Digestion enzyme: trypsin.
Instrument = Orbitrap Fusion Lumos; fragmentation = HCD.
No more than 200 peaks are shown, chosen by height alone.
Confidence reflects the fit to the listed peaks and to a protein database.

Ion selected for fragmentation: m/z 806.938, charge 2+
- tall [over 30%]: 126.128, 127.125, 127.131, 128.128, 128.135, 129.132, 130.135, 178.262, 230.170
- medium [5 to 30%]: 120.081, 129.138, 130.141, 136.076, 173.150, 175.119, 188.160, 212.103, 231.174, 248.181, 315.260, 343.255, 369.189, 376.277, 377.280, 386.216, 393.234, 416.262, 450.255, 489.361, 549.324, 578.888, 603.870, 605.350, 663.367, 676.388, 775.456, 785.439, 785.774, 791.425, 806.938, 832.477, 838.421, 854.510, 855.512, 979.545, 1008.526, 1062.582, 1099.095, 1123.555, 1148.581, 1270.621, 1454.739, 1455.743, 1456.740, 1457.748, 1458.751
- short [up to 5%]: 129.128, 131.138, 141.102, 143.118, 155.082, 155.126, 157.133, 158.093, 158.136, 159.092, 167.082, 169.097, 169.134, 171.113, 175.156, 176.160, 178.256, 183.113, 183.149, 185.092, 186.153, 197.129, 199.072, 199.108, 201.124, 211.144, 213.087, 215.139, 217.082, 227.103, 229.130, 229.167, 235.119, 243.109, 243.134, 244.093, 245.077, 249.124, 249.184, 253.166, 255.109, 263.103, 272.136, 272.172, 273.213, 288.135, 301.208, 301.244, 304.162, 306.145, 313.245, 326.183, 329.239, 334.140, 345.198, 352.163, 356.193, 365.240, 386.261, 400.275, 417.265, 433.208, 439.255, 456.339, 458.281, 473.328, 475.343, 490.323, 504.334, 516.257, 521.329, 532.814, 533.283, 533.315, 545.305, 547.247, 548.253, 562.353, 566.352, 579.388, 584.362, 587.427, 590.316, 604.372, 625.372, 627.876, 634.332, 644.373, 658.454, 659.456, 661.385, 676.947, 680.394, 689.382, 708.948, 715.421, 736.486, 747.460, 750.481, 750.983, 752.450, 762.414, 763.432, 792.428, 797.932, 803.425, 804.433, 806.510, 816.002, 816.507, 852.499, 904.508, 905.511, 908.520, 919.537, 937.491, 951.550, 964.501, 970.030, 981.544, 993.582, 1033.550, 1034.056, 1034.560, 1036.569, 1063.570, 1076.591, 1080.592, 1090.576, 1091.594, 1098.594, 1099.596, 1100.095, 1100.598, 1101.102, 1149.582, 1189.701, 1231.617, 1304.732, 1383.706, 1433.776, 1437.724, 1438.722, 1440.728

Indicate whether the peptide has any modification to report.
Yes. Mods: a TMT 6/10/11-plex tag on the N-terminus.

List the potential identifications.
[TMT6plex]-IFDAVGFTFPNR (secure, 99%)

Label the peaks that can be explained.
120.081 is imm(F); 126.128 is reporter; 127.125 is reporter; 127.131 is reporter; 128.128 is reporter; 128.135 is reporter; 129.128 is reporter; 129.132 is reporter; 129.138 is reporter; 130.135 is reporter; 130.141 is reporter; 131.138 is reporter; 158.093 is y1-NH3; 175.119 is y1; 230.170 is tag ion; 231.174 is tag ion isotope; 272.136 is y2-NH3; 288.135 is GFT-H2O internal; 306.145 is GFT internal; 315.260 is a1; 334.140 is FDA internal; 343.255 is b1; 369.189 is y3-NH3; 386.216 is y3; 433.208 is FDAV internal; 490.323 is b2; 516.257 is y4-NH3; 533.283 is y4; 605.350 is b3; 634.332 is y5; 676.388 is b4; 747.460 is a5; 775.456 is b5; 797.932 is p-H2O²⁺; 806.938 is p²⁺; 832.477 is b6; 838.421 is y7; 937.491 is y8; 951.550 is a7; 979.545 is b7; 1008.526 is y9; 1062.582 is b8-H2O; 1080.592 is b8; 1123.555 is y10; 1270.621 is y11

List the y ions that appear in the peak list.
y1, y3, y4, y5, y7, y8, y9, y10 and y11.